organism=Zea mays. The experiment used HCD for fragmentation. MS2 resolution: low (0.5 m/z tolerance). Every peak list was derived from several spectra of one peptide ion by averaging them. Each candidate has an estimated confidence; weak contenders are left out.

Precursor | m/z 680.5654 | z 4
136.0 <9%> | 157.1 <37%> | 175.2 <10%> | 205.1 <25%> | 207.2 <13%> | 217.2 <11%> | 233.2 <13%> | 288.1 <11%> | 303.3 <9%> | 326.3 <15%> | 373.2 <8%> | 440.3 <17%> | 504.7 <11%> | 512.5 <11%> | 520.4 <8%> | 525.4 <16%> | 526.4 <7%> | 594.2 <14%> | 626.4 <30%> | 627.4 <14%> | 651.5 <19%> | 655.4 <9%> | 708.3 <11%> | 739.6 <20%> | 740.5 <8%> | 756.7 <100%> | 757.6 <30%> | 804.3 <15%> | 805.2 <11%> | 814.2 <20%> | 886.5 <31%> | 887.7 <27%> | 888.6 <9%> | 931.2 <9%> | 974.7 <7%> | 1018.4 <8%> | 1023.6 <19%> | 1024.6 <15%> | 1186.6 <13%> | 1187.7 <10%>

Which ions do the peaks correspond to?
{"y11²⁺": 756.7, "y1-H2O": 157.1, "y6": 886.5, "y4": 626.4, "a2": 205.1, "y12²⁺": 814.2, "y5": 739.6, "y9²⁺": 651.5, "y7": 1023.6, "y3": 440.3, "y7 13C": 1024.6, "y4 13C": 627.4, "b2": 233.2, "y8": 1186.6, "y11³⁺": 504.7, "y7²⁺": 512.5, "y1": 175.2, "y8 13C": 1187.7, "y2": 303.3, "Imm-Y": 136.0, "y14²⁺": 931.2, "b5-H2O": 520.4, "y5 13C": 740.5, "y16²⁺": 1018.4, "y15²⁺": 974.7}

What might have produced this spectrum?
TMFSAFSSSFDPLDYHFIWHQR, probability 0.99

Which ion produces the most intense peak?
m/z 756.7 is assigned as y11²⁺, that is, the last 11 residues (PLDYHFIWHQR), charge 2+.